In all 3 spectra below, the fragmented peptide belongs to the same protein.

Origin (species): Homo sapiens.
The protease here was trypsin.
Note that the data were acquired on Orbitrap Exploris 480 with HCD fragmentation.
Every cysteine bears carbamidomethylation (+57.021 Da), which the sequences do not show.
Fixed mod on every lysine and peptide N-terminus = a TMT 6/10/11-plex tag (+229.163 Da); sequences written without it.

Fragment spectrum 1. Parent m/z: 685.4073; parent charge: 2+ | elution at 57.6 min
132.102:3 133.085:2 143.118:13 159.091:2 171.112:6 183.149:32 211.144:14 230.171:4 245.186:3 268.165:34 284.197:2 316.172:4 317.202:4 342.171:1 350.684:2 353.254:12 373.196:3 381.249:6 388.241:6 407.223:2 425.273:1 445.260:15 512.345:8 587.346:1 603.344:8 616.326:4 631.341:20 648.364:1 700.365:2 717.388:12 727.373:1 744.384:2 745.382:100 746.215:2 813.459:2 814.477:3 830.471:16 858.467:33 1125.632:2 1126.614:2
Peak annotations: y1 +L 132.102 | y2 +L 245.186 | y5 +PIG 512.345 | b1 +S 317.202 | b2 +A 388.241 | b3 +G 445.260 | b4 +W 631.341 | b5 +N 745.382 | b6 +I 858.467 | b9 +PIG 1125.632 | y3-H2O 284.197 | b5-H2O 727.373 | a4 603.344 | a5 717.388 | a6 830.471 | internal IG-CO 143.118 | internal IG 171.112 | internal IP-CO 183.149 | internal IP 211.144 | internal PIG 268.165 | internal IPIG 381.249 | imm(W) 159.091 | whole tag 230.171
Hits:
- SAGWNIPIGLL (near certain)

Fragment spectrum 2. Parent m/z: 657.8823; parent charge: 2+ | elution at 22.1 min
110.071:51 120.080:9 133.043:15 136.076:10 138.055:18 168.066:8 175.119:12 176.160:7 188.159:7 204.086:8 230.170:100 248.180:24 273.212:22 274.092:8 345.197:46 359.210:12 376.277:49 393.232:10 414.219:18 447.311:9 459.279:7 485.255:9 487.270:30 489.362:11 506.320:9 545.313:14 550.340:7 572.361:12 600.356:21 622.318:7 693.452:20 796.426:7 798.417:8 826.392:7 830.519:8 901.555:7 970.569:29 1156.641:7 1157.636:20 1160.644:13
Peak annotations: y1 +K 376.277 | y2 +L 489.362 | y4 +GF 693.452 | y5 +H 830.519 | y6 +A 901.555 | y7 +S[-18.0106] 970.569 | b1 +D 345.197 | b2 +S[-18.0106] 414.219 | b3 +A 485.255 | b4 +H 622.318 | imm(H) 110.071 | imm(F) 120.080 | whole tag 230.170
Hits:
- DS[-18.0106]AHGFLK (very likely)

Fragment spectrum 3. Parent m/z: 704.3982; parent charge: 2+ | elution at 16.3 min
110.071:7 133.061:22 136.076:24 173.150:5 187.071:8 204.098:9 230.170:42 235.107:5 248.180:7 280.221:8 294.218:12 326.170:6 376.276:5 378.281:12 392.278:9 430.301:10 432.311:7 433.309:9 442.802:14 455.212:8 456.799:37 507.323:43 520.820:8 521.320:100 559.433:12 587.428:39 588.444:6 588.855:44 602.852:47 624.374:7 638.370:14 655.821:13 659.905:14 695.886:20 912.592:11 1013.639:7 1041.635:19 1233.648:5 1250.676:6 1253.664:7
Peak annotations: y1 +N 133.061 | y2 +A 204.098 | b1 +K 587.428 | b4 +PVE 912.592 | b4^2 456.799 | b5 +E 1041.635 | b5^2 521.320 | b6^2 +Y 602.852 | b7^2 +A 638.370 | y2-NH3 187.071 | a1 559.433 | a5 1013.639 | p-NH3^2 695.886 | internal YA 235.107 | internal PVE 326.170 | internal PVEE 455.212 | imm(Y) 136.076 | whole tag 230.170
Hits:
- KPVEEYAN (near certain)

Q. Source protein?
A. Serotransferrin (TF, P02787).

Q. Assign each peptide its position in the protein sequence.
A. SAGWNIPIGLL (144-154), DSAHGFLK (316-323), KPVEEYAN (588-595).

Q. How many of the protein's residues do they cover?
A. Of 698 residues, they cover 27 (4%).